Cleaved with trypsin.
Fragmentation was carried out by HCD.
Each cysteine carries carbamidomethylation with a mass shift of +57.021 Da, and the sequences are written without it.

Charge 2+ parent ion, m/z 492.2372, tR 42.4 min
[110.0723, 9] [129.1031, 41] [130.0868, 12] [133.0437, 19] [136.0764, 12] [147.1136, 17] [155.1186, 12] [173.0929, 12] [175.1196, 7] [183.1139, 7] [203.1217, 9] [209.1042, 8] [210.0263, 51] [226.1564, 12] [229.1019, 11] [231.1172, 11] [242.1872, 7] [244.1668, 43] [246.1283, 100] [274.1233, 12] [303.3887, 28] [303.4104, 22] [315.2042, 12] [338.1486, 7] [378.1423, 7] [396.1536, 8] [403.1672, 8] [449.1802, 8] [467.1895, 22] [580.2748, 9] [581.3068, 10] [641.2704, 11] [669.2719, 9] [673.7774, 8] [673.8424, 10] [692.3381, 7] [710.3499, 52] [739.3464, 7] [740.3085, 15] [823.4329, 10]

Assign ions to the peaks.
y1 (147.1136), y2 (244.1668), y3 (315.2042), y5 (581.3068), y6 (710.3499), y7 (823.4329), b2 (274.1233), b3 (403.1672), b5 (669.2719), b6 (740.3085), y1-H2O (129.1031), y1-NH3 (130.0868), y2-H2O (226.1564), y6-H2O (692.3381), a1 (133.0437), a2 (246.1283), a5 (641.2704), internal-HA (209.1042), internal-EHA (338.1486), internal-EEH-H2O (378.1423), internal-EEH (396.1536), internal-EEHA (467.1895), H immonium (110.0723)

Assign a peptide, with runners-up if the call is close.
CLEEHAPK
Posterior probability: 99%